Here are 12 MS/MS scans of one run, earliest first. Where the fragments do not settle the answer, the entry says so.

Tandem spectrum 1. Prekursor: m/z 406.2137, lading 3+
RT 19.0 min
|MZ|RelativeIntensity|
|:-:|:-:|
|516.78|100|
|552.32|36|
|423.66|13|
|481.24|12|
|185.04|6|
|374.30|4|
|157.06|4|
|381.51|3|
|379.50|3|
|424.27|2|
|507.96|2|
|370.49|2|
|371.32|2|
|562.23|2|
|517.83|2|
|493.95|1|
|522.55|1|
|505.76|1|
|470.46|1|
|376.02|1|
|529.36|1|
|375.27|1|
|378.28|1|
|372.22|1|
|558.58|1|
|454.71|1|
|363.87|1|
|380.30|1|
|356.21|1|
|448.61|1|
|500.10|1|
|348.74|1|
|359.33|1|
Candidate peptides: {"LAADVGKGS(fo)SQR": 0.60, "LAADVGKGSS(fo)QR": 0.25}
Too few site-determining ions to place the modification firmly.
Ions assigned, taking the likeliest candidate:
* 185.04 = b_2
* 374.30 = y_7²⁺
* 423.66 = y_8²⁺
* 481.24 = y_9²⁺
* 507.96 = y_10-H2O²⁺
* 516.78 = y_10²⁺
* 552.32 = y_11²⁺

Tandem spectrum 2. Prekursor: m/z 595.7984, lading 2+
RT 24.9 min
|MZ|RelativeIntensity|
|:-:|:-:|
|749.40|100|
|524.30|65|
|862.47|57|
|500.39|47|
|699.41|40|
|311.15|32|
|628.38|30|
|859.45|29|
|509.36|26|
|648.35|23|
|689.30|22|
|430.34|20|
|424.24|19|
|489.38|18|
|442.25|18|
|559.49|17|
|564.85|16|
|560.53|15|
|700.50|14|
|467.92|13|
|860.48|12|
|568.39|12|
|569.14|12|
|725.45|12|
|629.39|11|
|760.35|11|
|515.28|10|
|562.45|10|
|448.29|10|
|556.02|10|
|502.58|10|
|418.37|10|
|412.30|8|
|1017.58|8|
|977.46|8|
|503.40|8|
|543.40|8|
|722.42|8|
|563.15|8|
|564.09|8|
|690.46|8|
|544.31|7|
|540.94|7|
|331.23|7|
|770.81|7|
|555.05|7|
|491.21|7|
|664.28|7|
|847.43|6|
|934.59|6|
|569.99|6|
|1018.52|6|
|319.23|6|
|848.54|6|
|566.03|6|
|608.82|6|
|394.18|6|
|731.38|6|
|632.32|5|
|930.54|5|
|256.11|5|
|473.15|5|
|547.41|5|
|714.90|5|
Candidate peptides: {"(fo)-DGKITAEEATK": 0.80, "DGK(fo)ITAEEATK": 0.05}
Too few site-determining ions to place the modification firmly.
Ions assigned, taking the likeliest candidate:
* 311.15 = b_3-H2O
* 319.23 = y_3
* 424.24 = b_4-H2O
* 430.34 = y_4-H2O
* 442.25 = b_4
* 448.29 = y_4
* 515.28 = a_5 or y_10-H2O²⁺
* 524.30 = y_10²⁺
* 543.40 = b_5
* 648.35 = y_6
* 725.45 = b_7-H2O
* 731.38 = y_7-H2O
* 749.40 = y_7
* 862.47 = y_8

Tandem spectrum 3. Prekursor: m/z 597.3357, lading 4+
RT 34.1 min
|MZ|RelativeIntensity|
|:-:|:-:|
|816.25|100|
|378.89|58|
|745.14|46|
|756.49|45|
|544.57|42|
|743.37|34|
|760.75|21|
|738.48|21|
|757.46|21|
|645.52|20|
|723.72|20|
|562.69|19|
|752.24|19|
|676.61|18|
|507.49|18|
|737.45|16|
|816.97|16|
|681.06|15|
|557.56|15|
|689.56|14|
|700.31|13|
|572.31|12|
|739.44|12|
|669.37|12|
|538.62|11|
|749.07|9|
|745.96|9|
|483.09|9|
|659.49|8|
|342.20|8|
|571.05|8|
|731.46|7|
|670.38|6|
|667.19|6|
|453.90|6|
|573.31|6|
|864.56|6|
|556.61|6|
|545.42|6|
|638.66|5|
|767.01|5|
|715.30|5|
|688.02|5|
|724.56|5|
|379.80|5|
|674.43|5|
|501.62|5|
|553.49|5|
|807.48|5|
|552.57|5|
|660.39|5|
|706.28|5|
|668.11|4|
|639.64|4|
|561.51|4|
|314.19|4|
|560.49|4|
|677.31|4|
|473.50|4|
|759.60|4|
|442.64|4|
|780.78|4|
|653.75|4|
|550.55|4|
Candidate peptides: {"AAGAAPLK(cam)QKGPQGLGQPSGSLPAK": 0.70, "AAGAAPLKQK(cam)GPQGLGQPSGSLPAK": 0.15}
Too few site-determining ions to place the modification firmly.
From protein: Protein bassoon (Bsn, O88737)
Ions assigned, taking the likeliest candidate:
* 342.20 = b_5
* 378.89 = y_8²⁺
* 544.57 = b_17³⁺
* 572.31 = y_6
* 573.31 = y_6 iso1
* 659.49 = y_7
* 660.39 = y_7 iso1
* 737.45 = b_8
* 738.48 = y_8-H2O
* 739.44 = y_8-H2O iso1
* 749.07 = y_23³⁺
* 752.24 = b_16²⁺
* 756.49 = y_8
* 757.46 = y_8 iso1
* 816.25 = b_17²⁺
* 864.56 = b_18²⁺

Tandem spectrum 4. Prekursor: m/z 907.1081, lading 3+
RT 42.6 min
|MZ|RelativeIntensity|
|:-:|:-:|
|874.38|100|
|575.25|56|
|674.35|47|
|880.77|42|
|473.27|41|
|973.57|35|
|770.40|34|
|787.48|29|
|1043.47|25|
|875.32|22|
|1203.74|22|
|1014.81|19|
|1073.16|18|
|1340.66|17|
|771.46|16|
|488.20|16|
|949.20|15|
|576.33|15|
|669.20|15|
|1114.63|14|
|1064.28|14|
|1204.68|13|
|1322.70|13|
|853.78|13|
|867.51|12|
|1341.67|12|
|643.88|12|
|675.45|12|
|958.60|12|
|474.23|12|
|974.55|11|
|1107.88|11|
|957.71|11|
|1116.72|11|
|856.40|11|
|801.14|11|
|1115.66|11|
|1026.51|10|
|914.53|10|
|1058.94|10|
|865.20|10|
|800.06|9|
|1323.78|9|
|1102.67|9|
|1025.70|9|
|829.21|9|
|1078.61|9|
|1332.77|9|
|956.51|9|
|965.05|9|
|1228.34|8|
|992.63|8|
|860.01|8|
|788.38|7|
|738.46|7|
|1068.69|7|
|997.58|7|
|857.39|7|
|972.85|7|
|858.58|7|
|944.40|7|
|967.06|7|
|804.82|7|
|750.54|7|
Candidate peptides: {"K(fo)RQEVSGTEQDTETEVSLVSGQQR": 0.45, "(fo)-KRQEVSGTEQDTETEVSLVSGQQR": 0.35}
Too few site-determining ions to place the modification firmly.
Ions assigned, taking the likeliest candidate:
* 488.20 = y_4
* 575.25 = y_5
* 576.33 = y_5 iso1
* 643.88 = b_11²⁺
* 669.20 = b_5
* 674.35 = y_6
* 675.45 = y_6 iso1
* 738.46 = b_6-H2O
* 770.40 = y_7-NH3
* 771.46 = y_7-NH3 iso1
* 787.48 = y_7
* 788.38 = y_7 iso1
* 856.40 = y_8-H2O
* 874.38 = y_8
* 875.32 = y_8 iso1
* 914.53 = b_8 or b_16-H2O²⁺
* 956.51 = y_9-NH3
* 967.06 = b_17²⁺
* 973.57 = y_9
* 974.55 = y_9 iso1
* 1043.47 = b_9
* 1073.16 = b_19²⁺
* 1102.67 = y_10
* 1116.72 = b_20²⁺
* 1203.74 = y_11
* 1204.68 = y_11 iso1
* 1332.77 = y_12

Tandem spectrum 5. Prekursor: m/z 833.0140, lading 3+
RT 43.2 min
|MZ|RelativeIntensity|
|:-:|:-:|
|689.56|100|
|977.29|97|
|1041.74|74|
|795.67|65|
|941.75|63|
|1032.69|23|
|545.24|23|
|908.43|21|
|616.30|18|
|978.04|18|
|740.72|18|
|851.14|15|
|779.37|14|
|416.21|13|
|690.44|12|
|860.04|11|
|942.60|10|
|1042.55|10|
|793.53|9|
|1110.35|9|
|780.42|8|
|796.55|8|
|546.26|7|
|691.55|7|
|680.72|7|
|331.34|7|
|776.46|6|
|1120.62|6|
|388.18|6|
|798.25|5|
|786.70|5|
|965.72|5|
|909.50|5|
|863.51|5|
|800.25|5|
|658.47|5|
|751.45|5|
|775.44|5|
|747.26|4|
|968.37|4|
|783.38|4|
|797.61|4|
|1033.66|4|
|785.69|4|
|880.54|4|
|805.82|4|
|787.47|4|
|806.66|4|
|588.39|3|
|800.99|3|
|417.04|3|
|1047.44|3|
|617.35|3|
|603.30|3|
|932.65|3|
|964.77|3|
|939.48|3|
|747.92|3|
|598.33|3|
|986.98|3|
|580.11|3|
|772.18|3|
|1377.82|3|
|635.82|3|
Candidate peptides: {"(fo)-SYHEAYEPDYGGGYSPSYDRR": 0.85}
Modifications: formylation on the N-terminus
Chemical formula: C110H145N29O39
Share of listed intensity explained: 79%
From protein: Tight junction protein 2 (Tjp2, Q9Z0U1)
Ions assigned:
* 331.34 = y_2
* 388.18 = a_3
* 416.21 = b_3
* 417.04 = b_3 iso1
* 545.24 = b_4
* 546.26 = b_4 iso1
* 598.33 = b_5-H2O
* 616.30 = b_5
* 617.35 = b_5 iso1
* 689.56 = y_12²⁺
* 740.72 = y_19³⁺
* 775.44 = y_6-H2O
* 776.46 = y_6-NH3
* 779.37 = b_6
* 780.42 = b_6 iso1
* 793.53 = y_6
* 795.67 = y_14²⁺
* 851.14 = y_15-H2O²⁺
* 860.04 = y_15²⁺
* 863.51 = y_7-NH3
* 880.54 = y_7
* 908.43 = b_7
* 909.50 = b_7 iso1
* 941.75 = y_16²⁺
* 977.29 = y_17²⁺
* 1032.69 = y_18-H2O²⁺
* 1041.74 = y_18²⁺
* 1110.35 = y_19²⁺
* 1120.62 = b_9
* 1377.82 = y_12

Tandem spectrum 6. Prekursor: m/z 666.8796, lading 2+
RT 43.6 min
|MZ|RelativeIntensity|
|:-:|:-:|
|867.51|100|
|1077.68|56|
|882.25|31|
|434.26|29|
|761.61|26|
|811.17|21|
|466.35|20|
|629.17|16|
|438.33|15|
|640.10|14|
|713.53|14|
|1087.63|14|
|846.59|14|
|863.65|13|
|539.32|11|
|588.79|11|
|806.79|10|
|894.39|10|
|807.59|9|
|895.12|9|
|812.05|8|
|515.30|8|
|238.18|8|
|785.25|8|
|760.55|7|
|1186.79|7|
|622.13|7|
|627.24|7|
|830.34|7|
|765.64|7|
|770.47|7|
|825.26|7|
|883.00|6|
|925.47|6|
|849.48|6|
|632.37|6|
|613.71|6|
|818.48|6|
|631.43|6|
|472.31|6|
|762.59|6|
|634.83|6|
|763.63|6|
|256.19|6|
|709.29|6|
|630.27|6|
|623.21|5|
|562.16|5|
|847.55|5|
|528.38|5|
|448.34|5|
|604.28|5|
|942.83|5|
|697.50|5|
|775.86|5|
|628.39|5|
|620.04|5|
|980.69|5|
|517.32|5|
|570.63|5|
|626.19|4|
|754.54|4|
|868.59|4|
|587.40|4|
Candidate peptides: {"(fo)-KVPLPGPGSPEVK": 0.80, "K(fo)VPLPGPGSPEVK": 0.05}
Too few site-determining ions to place the modification firmly.
Ions assigned, taking the likeliest candidate:
* 238.18 = b_2-H2O
* 256.19 = b_2
* 434.26 = y_9²⁺
* 438.33 = a_4
* 448.34 = b_4-H2O
* 466.35 = b_4
* 472.31 = y_4
* 539.32 = y_11²⁺
* 588.79 = y_12²⁺
* 713.53 = y_7
* 770.47 = y_8
* 849.48 = y_9-H2O
* 867.51 = y_9
* 868.59 = y_9 iso1
* 980.69 = y_10
* 1077.68 = y_11
* 1087.63 = b_11
* 1186.79 = b_12

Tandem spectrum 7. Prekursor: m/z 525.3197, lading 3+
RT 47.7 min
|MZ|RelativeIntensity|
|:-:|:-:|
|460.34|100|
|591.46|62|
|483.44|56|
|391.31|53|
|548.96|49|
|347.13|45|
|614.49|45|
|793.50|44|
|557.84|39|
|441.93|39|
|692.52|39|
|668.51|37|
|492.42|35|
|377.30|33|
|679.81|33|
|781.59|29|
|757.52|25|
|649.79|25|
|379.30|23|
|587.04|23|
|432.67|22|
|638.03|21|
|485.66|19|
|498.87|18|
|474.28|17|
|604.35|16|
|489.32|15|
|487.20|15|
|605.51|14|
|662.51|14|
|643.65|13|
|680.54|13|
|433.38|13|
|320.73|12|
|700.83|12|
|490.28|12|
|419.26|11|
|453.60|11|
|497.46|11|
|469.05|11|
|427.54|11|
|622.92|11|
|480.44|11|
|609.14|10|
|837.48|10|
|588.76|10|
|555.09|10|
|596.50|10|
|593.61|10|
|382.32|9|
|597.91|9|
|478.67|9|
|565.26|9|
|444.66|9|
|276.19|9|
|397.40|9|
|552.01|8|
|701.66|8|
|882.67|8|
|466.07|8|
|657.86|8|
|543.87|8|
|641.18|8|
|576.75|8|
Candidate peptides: {"K(cam)LKGAILTTMLATR": 0.35, "(cam)-KLKGAILTTMLATR": 0.25, "KLK(cam)GAILTTMLATR": 0.15}
Too few site-determining ions to place the modification firmly.
Ions assigned, taking the likeliest candidate:
* 276.19 = y_2
* 347.13 = y_3
* 391.31 = b_7²⁺
* 397.40 = y_7²⁺
* 441.93 = b_8²⁺
* 460.34 = y_4
* 483.44 = b_9-H2O²⁺
* 492.42 = b_9²⁺
* 548.96 = b_10-H2O²⁺
* 557.84 = b_10²⁺
* 591.46 = y_5
* 614.49 = b_11²⁺
* 641.18 = b_12-H2O²⁺
* 668.51 = b_6
* 692.52 = y_6
* 781.59 = b_7
* 793.50 = y_7
* 882.67 = b_8

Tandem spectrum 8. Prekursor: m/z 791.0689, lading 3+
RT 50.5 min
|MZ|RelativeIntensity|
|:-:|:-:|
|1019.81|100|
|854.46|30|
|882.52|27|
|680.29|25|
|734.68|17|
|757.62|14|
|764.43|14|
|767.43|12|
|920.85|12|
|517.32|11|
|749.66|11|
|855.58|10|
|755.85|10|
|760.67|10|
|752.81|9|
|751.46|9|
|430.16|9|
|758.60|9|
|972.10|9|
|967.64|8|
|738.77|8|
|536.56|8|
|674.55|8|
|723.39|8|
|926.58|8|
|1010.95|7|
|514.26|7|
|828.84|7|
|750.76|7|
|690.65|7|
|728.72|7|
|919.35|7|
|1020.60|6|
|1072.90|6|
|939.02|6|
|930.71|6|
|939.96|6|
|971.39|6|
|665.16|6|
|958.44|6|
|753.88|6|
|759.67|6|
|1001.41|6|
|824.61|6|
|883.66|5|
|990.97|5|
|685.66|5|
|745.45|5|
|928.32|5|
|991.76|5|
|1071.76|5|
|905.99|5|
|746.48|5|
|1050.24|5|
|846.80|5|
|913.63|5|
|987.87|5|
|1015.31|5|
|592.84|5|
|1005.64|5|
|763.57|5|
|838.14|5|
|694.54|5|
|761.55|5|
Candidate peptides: no peptide assigned

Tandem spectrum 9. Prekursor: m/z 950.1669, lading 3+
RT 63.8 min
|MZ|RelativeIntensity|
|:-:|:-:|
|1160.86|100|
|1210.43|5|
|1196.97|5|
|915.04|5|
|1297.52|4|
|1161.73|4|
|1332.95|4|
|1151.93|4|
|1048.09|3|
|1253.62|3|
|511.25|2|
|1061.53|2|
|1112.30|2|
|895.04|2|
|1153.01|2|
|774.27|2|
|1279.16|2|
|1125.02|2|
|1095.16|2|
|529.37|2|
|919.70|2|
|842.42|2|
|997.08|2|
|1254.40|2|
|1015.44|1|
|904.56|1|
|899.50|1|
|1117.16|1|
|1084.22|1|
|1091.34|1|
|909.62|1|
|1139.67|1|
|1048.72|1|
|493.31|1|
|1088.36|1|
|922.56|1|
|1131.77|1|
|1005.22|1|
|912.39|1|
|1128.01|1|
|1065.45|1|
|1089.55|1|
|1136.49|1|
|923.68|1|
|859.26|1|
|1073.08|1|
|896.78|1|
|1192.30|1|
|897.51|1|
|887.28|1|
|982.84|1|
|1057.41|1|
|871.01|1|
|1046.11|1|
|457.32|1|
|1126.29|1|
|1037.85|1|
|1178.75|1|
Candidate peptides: {"ALASSVPGATTLLSLH(cam)DSEVSLNAPANR": 0.20, "ALASSVPGATTLLSLHDSE(cam)VSLNAPANR": 0.10, "ALASSVPGATTLLSLHD(cam)SEVSLNAPANR": 0.05}
Too few site-determining ions to place the modification firmly.
Ions assigned, taking the likeliest candidate:
* 1112.30 = y_21²⁺
* 1160.86 = y_22²⁺
* 1196.97 = b_24²⁺
* 1210.43 = y_23²⁺
* 1253.62 = y_24²⁺
* 1297.52 = y_25²⁺
* 1332.95 = y_26²⁺

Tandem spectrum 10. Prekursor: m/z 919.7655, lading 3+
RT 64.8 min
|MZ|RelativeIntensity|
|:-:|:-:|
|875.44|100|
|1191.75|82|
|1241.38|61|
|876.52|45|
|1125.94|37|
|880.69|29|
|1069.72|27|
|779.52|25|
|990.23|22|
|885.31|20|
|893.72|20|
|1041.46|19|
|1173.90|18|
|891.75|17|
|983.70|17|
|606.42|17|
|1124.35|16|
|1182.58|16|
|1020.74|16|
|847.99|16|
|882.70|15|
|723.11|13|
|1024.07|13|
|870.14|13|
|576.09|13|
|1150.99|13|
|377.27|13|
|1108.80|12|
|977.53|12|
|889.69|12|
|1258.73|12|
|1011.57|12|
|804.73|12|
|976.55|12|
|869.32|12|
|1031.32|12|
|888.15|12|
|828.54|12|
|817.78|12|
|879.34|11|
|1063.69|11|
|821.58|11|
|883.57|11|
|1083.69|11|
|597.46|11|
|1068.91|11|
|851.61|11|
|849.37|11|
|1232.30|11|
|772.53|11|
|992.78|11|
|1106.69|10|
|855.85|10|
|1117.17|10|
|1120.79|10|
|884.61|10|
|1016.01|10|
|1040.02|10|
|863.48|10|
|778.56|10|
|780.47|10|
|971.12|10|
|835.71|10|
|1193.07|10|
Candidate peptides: none found

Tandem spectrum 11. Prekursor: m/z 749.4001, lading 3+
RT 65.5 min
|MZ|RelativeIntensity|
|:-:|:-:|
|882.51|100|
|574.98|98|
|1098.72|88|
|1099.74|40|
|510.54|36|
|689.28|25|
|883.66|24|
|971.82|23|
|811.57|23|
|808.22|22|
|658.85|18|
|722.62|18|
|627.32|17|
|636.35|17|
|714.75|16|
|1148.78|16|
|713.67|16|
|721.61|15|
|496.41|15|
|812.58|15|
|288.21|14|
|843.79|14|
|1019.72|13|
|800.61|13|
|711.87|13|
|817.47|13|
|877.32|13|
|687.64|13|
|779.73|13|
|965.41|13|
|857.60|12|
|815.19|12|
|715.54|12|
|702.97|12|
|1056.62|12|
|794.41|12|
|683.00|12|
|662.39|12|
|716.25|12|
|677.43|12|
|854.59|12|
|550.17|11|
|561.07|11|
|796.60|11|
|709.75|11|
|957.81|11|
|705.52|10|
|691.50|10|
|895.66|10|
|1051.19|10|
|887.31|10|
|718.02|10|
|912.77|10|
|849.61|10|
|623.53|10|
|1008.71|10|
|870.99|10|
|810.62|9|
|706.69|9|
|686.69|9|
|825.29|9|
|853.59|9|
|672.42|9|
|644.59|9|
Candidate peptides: {"(fo)-RLEAELAAHEPAIQGVLDTGK": 0.75}
Ions assigned:
* 288.21 = y_3-NH3
* 510.54 = b_9²⁺
* 550.17 = y_11²⁺
* 574.98 = b_10²⁺
* 623.53 = b_11²⁺
* 627.32 = b_5
* 658.85 = b_12²⁺
* 672.42 = y_7-NH3
* 683.00 = y_13²⁺
* 689.28 = y_7
* 779.73 = b_14²⁺
* 808.22 = b_15²⁺
* 810.62 = y_16²⁺
* 811.57 = b_7
* 812.58 = b_7 iso1
* 817.47 = y_8
* 857.60 = b_16²⁺
* 882.51 = b_8
* 883.66 = b_8 iso1
* 971.82 = b_18²⁺
* 1019.72 = b_9
* 1098.72 = y_11
* 1099.74 = y_11 iso1
* 1148.78 = b_10

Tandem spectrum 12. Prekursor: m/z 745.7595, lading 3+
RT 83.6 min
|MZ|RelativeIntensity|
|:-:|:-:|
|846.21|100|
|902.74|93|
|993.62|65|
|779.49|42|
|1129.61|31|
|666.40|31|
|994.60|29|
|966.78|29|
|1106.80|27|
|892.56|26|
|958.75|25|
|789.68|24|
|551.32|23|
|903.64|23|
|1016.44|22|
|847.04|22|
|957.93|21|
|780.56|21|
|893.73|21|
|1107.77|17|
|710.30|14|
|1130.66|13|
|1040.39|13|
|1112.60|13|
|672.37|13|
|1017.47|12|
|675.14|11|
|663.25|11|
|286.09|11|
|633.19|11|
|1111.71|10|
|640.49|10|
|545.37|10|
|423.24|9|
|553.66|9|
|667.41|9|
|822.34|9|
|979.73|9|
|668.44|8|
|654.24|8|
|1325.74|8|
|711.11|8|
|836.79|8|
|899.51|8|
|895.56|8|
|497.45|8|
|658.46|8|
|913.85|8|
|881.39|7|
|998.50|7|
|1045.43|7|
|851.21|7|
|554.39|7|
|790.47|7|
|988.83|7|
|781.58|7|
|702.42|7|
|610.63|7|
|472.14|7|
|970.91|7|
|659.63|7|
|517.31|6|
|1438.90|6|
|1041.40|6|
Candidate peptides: {"(fo)-KFQILNDEIITILDKYLK": 0.85}
Modifications: formylation on the N-terminus
Chemical formula: C105H171N23O30
Share of listed intensity explained: 72%
Ions assigned:
* 286.09 = b_2-H2O
* 423.24 = y_3
* 497.45 = y_8²⁺
* 517.31 = a_4
* 545.37 = b_4
* 551.32 = y_4
* 610.63 = y_10²⁺
* 640.49 = b_5-H2O
* 658.46 = b_5
* 666.40 = y_5
* 667.41 = y_5 iso1
* 672.37 = b_11²⁺
* 675.14 = y_11²⁺
* 779.49 = y_6
* 780.56 = y_6 iso1
* 789.68 = y_13²⁺
* 846.21 = y_14²⁺
* 892.56 = y_7
* 902.74 = y_15²⁺
* 966.78 = y_16²⁺
* 979.73 = b_16-H2O²⁺
* 988.83 = b_16²⁺
* 993.62 = y_8
* 994.60 = y_8 iso1
* 998.50 = b_8-H2O
* 1016.44 = b_8
* 1017.47 = b_8 iso1
* 1040.39 = y_17²⁺
* 1106.80 = y_9
* 1107.77 = y_9 iso1
* 1112.60 = b_9-NH3
* 1129.61 = b_9
* 1130.66 = b_9 iso1
* 1325.74 = b_11-H2O
* 1438.90 = b_12-H2O

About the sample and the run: Species listed for the study: Mus musculus and Rattus norvegicus. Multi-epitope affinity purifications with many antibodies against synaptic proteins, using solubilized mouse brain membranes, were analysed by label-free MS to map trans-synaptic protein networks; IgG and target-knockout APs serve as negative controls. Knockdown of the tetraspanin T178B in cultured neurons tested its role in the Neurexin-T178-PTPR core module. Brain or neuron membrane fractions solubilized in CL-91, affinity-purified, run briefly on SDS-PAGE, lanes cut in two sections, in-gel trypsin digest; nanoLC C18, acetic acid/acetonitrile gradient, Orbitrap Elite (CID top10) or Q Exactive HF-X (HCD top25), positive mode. Sample conditions: material: brain membrane fraction; treatment: affinity purification with anti-RTN4R; method: Orbitrap Elite, CID top10. Proteins were subjected to digestion with trypsin. Fragment tolerance: 0.5 m/z.